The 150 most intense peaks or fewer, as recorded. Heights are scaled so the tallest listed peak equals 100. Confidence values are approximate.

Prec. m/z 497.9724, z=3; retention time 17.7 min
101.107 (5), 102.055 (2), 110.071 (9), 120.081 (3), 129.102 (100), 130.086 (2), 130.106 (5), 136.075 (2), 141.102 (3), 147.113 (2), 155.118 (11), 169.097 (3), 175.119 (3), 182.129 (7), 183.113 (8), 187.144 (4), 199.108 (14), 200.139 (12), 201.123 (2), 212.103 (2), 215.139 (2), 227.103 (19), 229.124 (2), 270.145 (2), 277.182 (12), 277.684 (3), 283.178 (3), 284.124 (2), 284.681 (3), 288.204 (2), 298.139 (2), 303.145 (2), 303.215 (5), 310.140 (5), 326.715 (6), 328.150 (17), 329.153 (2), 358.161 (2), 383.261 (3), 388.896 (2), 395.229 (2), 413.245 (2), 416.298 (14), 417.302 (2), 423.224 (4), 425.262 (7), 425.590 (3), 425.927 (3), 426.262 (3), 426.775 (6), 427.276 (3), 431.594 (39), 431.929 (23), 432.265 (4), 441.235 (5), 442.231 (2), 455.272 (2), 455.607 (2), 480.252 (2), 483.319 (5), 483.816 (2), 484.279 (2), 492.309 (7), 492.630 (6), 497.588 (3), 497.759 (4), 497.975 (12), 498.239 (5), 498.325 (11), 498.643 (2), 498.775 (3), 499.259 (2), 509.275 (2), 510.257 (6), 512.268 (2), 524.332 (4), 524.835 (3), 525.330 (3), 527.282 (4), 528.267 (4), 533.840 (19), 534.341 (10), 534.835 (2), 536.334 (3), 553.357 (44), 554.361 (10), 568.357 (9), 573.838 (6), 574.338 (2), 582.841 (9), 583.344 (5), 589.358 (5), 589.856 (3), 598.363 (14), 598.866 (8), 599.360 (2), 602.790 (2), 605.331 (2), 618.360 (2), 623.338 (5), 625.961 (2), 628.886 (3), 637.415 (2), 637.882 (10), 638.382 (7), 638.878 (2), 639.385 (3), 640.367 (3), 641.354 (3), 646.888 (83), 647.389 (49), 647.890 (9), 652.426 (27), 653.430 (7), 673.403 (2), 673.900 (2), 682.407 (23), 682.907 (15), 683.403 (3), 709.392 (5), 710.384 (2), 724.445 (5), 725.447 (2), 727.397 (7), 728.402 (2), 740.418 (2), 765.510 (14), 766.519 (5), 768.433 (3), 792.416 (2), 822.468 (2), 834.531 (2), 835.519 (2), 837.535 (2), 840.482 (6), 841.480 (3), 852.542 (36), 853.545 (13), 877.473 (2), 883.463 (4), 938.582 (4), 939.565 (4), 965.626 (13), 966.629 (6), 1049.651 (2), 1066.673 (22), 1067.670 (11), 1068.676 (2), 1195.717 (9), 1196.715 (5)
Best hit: KAPETLSLVHLRK
Confidence: 99%
Precursor mass error: +1.4 ppm; Source protein: NAD kinase (nadK, B2UQM1); Species: Akkermansia muciniphila; Observed mass: 1490.895 Da; Residues the ladder does not order: none
Assignments: y1 +K 147.11, y2 +R 303.22, y3 +L 416.30, y4 +H 553.36, y4(2+) 277.18, y5 +V 652.43, y5(2+) 326.72, y6 +L 765.51, y6(2+) 383.26, y7 +S 852.54, y7(2+) 426.78, y8 +L 965.63, y8(2+) 483.32, y9 +T 1066.67, y9(2+) 533.84, y10 +E 1195.72, y10(2+) 598.36, y11(2+) +P 646.89, y11(3+) 431.59, y12(2+) +A 682.41, y12(3+) 455.27, b2 +KA 200.14, b5 +PET 527.28, b6 +L 640.37, b7 +S 727.40, b8 +L 840.48, b12(2+) 673.40, y1-H2O 129.10, y1-NH3 130.09, y4-NH3 536.33, y7-H2O 834.53, y7-NH3 835.52, y9-NH3 1049.65, y10-H2O(2+) 589.36, y11-H2O(2+) 637.88, b2-H2O 182.13, b2-NH3 183.11, b5-H2O 509.28, b5-NH3 510.26, b6-NH3 623.34, b7-H2O 709.39, b8-H2O 822.47, a1 101.11, prec(3+) 497.98, internal-AP-CO 141.10, internal-AP 169.10, internal-TL-CO 187.14, internal-PE-CO 199.11, internal-LS 201.12, internal-TL 215.14, internal-PE 227.10, internal-APE 298.14, internal-PET-H2O 310.14, internal-PET 328.15, internal-PETL 441.24, internal-PETLS 528.27, internal-PETLSL 641.35, E immonium 102.06, H immonium 110.07, y1-H2O+i 130.11, y4(2+)+i 277.68, internal-PET+i 329.15, y3+i 417.30, y7(2+)+i 427.28, y11(3+)+i 431.93, y11(3+)+2i 432.27, y12(3+)+i 455.61, y9(2+)+i 534.34, y4+i 554.36, y10-H2O(2+)+i 589.86, y10(2+)+i 598.87, y11-H2O(2+)+i 638.38, y11-H2O(2+)+2i 638.88, y11-H2O(2+)+3i 639.39, y11(2+)+i 647.39, y11(2+)+2i 647.89, y5+i 653.43, b12(2+)+i 673.90, y12(2+)+i 682.91, y12(2+)+2i 683.40, b7+i 728.40, y6+i 766.52, b8+i 841.48, y7+i 853.55, y8+i 966.63, y9+i 1067.67, y9+2i 1068.68, y10+i 1196.72

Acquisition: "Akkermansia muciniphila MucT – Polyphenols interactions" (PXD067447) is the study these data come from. Organism: Akkermansia muciniphila ATCC BAA-835. Experimental condition: strain: MucT (ATCC BAA-835); material: cells; medium: basal medium; treatment: vehicle control; time: 21 h. For digestion, trypsin was used. Instrument: Orbitrap Exploris 480; fragmentation: HCD.